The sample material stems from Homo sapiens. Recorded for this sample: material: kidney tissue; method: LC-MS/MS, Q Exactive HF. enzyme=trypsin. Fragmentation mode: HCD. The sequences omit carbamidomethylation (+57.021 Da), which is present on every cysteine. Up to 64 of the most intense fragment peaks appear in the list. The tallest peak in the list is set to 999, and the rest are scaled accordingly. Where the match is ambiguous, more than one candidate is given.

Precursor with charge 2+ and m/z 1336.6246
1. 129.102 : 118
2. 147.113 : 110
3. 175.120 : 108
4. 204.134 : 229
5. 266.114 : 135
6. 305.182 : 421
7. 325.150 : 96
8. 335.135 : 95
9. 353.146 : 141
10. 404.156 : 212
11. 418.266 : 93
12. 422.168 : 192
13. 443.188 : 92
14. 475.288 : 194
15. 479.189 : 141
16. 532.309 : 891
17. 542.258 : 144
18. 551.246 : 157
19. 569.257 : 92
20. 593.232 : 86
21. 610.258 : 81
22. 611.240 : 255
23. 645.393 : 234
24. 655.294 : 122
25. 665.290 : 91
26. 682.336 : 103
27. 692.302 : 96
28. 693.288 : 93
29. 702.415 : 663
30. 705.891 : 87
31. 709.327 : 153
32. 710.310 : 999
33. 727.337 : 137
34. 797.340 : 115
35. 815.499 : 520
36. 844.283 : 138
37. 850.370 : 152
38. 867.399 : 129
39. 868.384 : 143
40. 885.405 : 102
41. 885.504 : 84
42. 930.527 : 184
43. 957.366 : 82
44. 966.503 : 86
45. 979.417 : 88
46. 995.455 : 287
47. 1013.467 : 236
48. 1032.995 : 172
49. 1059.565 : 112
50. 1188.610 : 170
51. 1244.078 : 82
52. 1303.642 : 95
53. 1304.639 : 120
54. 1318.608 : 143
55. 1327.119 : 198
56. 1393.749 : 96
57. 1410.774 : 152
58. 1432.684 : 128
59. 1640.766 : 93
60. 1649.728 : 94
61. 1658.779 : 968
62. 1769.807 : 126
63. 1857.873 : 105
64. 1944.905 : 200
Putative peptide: QGPSSGNVSAQPEEDEEDLGIGGLTGK picked at isotope +1 [0.90]
Bond coverage: 18 of 26 | Observed mass: 2671.235 Da (M+1 peak) | Residues the ladder does not order: Q1-V8, P12-E13
Labelled peaks: 710.310 is b8-NH3, 1658.779 is y16, 532.309 is y6, 702.415 is y8, 815.499 is y9, 305.182 is y3, 995.455 is b11-H2O, 611.240 is b7-NH3, 1013.467 is b11, 645.393 is y7, 204.134 is y2, 1944.905 is y19, 1327.119 is parent-H2O++, 475.288 is y5, 930.527 is y10, 1188.610 is y12, 709.327 is b8-H2O, 542.258 is int. PSSGNV, 868.384 is b10-NH3, 353.146 is b4-NH3, 727.337 is b8, 266.114 is b3-NH3, 867.399 is b10-H2O, 1432.684 is y14, 1769.807 is y17-NH3, 1304.639 is y13 M+1, 129.102 is y1-H2O, 797.340 is b9-NH3, 1059.565 is y11, 147.113 is y1, 1857.873 is y18, 885.405 is b10, 1303.642 is y13, 1640.766 is y16-H2O, 418.266 is y4, 443.188 is int. PSSGN, 610.258 is b7-H2O